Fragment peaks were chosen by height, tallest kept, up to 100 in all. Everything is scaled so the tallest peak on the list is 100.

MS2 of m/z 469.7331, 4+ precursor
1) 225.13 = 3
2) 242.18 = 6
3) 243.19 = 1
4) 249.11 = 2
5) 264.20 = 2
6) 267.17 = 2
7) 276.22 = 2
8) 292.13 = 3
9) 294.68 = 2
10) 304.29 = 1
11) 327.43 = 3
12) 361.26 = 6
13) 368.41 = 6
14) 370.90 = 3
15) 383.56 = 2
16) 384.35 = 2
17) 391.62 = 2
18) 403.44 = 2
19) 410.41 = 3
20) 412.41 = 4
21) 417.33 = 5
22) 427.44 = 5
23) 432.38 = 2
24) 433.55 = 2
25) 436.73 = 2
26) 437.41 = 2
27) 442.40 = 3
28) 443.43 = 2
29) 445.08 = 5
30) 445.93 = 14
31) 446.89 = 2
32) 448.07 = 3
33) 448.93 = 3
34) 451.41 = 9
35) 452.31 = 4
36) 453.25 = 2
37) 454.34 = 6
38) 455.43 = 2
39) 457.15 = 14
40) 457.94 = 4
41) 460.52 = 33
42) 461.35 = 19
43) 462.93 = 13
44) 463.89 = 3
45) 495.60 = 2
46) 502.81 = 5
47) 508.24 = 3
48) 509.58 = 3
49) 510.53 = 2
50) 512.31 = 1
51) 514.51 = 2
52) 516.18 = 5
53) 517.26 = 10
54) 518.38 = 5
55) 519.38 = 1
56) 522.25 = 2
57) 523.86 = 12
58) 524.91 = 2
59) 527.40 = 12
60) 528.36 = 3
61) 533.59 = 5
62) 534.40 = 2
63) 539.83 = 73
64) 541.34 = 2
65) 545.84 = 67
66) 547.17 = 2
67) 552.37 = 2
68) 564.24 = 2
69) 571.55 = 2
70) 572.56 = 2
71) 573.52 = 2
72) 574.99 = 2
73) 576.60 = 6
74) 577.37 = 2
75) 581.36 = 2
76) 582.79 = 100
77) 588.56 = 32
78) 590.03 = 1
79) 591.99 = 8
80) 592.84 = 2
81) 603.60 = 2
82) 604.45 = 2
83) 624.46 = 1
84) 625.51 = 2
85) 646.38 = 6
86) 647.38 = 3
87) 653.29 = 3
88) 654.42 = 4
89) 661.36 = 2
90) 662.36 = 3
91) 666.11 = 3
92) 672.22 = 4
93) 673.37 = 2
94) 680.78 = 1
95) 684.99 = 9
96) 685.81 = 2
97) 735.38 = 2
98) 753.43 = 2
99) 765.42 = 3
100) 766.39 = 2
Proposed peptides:
  LQEHWEEALSHVNQR	99%
Calculated mass: 1874.9024 Da; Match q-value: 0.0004; Order not fixed by the main ion series: E3-H4, A8-S10, H11-V12, N13-R15
Labelled peaks: b(2) (242.18) | y(3) (417.33) | y(11)^3 (457.15) | y(8)^2 (462.93) | b(4) (508.24) | y(9)^2 (527.40) | y(13)^3 (545.84) | y(14)^3 (588.56) | y(10)^2 (591.99) | y(5) (653.29) | y(11)^2 (684.99)

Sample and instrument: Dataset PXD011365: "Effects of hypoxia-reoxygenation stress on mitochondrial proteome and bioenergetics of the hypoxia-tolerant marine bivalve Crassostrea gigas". The biological material was derived from Magallana gigas. The sample: material: gill mitochondria; extract: phosphoprotein-enriched mitochondrial proteins. Proteolytic enzyme: trypsin. Fragment tolerance: 0.5 m/z.